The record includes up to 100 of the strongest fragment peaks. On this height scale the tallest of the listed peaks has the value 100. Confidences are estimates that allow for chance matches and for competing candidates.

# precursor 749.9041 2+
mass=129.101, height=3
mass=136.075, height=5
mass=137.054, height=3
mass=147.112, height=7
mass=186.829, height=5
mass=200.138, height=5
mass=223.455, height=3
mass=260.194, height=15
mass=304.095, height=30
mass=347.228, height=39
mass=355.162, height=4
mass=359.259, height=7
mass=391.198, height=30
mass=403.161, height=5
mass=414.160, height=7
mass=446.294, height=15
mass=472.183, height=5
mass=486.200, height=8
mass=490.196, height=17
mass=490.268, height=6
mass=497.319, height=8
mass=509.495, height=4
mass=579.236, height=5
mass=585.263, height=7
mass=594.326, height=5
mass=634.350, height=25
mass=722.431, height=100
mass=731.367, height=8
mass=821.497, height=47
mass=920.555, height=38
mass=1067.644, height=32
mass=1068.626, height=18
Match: TSDGAFVVPQPPRK - highly likely
Theoretical neutral mass: 1497.7940 Da; Neutral mass: 1497.794 Da
Assignments: 147.11 y1, 497.32 y4, 722.43 y6, 821.50 y7, 920.56 y8, 1067.64 y9, 579.24 b6, 129.10 y1-H2O, 414.16 b5-H2O

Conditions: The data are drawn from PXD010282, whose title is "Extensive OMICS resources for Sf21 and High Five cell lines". The study covers Spodoptera frugiperda and Trichoplusia ni. Digested with trypsin. Multiply charged fragments may be listed at their singly charged m/z, since the data were charge-deconvoluted.